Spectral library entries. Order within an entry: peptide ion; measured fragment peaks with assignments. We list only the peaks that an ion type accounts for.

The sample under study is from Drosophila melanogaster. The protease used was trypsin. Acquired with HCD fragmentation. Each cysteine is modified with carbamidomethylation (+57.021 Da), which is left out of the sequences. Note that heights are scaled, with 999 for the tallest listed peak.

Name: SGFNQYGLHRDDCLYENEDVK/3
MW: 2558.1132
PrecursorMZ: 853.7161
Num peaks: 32
101.072 52 immonium Q
120.081 999 immonium F
129.103 335 y1-H2O
130.087 207 y1-NH3
136.076 122 immonium Y
147.113 407 y1
228.171 67 y2-H2O
243.110 107 NQ internal
246.182 539 y2
262.119 97 FN internal
292.130 141 b3
361.209 103 y3
389.147 84 b4-NH3
406.174 103 b4
517.207 83 b5-NH3
534.233 68 b5
604.296 87 y5
697.296 53 b6
733.340 92 y6
775.825 58 b13(2+)
832.364 49 b14(2+)
846.871 101 y13(2+)
896.402 116 y7
931.922 165 y15(2+)
1009.484 48 y8
1013.454 176 y16(2+)
1068.978 58 y17-NH3(2+)
1077.485 57 y17(2+)
1134.510 60 y18(2+)
1157.476 76 b19(2+)
1157.983 151 b19(2+) iso1
1169.523 84 y9
Estimated confidence: confident, 99%

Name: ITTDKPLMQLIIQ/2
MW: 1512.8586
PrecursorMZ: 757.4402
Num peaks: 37
101.072 92 immonium Q
104.054 69 immonium M
130.050 362 y1-NH3
147.077 999 y1
183.150 79 PL-CO internal
187.145 161 a2
197.129 48 b2-H2O
199.181 84 LI-CO internal
211.145 72 PL internal
215.140 295 b2
227.176 62 LI internal
242.151 70 y2-H2O
243.135 75 y2-NH3
244.130 34 DK internal
260.108 55 MQ internal
260.161 757 y2
342.185 48 PLM internal
355.236 39 y3-H2O
373.192 43 LMQ internal
431.215 49 b4
446.227 40 TTDK internal
470.245 107 PLMQ internal
514.776 101 b9(2+)
559.310 90 b5
571.322 40 b10(2+)
583.329 141 PLMQL internal
696.416 85 PLMQLI internal
769.452 78 b7
900.493 167 b8
1011.522 32 b9-NH3
1028.548 371 b9
1113.639 41 a10
1123.628 33 b10-H2O
1124.607 38 b10-NH3
1141.634 373 b10
1236.717 36 b11-H2O
1254.714 178 b11
Estimated confidence: confident, 99%

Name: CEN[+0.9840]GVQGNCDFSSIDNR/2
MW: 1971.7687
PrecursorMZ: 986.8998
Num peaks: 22
133.044 369 a1
175.119 245 y1
262.087 175 a2
289.164 855 y2
290.081 390 b2
404.189 472 y3
405.109 255 b3
462.131 487 b4
517.273 140 y4
533.204 564 a5
543.189 132 b5-H2O
561.198 276 b5
604.307 383 y5
691.341 550 y6
838.409 393 y7
953.435 134 y8
1113.466 290 y9
1227.508 224 y10
1228.505 224 y10 iso1
1284.535 999 y11
1395.563 551 y12-NH3
1412.596 516 y12
Estimated confidence: confident, 99%

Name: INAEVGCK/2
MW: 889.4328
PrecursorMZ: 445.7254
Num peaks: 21
102.056 73 immonium E
129.103 317 y1-H2O
130.087 119 y1-NH3
133.044 66 immonium C(cam)
147.113 218 y1
200.140 122 a2
211.109 272 b2-NH3
228.135 453 b2
282.145 65 b3-NH3
289.134 74 y2-H2O
299.173 86 b3
300.157 116 AEV internal
307.145 268 y2
315.131 97 NAE internal
317.129 67 VGC internal
364.166 706 y3
411.190 77 b4-NH3
463.235 965 y4
663.316 946 y6
760.334 364 y7-NH3
777.359 999 y7
Estimated confidence: confident, 99%

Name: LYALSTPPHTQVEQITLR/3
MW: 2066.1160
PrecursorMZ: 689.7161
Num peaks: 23
110.072 140 immonium H
136.076 712 immonium Y
157.134 117 AL-CO internal
175.120 100 y1
185.129 113 AL internal
187.145 107 IT-CO internal
215.140 165 IT internal
228.135 116 QV internal
235.109 174 YA internal
249.161 852 a2
277.156 622 b2
348.193 385 b3
612.843 101 y10(2+)
661.366 82 y11(2+)
701.384 121 y12-NH3(2+)
709.894 999 y12(2+)
760.424 90 y13(2+)
895.996 175 y16(2+)
986.572 92 y8
1087.614 184 y9
1224.671 81 y10
1321.726 225 y11
1418.785 153 y12
Estimated confidence: confident, 99%

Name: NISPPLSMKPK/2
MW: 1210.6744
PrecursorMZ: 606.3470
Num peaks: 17
104.054 61 immonium M
129.103 323 y1-H2O
147.113 70 y1
200.140 999 a2
211.108 128 b2-NH3
228.135 636 b2
244.166 154 y2
315.167 183 b3
395.230 74 ISPP internal
449.266 208 y8(2+)
557.314 83 PLSMK internal
590.335 96 y5
597.342 82 parent-H2O(2+)
654.367 321 PPLSMK internal
800.473 399 y7
897.526 732 y8
984.558 628 y9
Estimated confidence: confident, 99%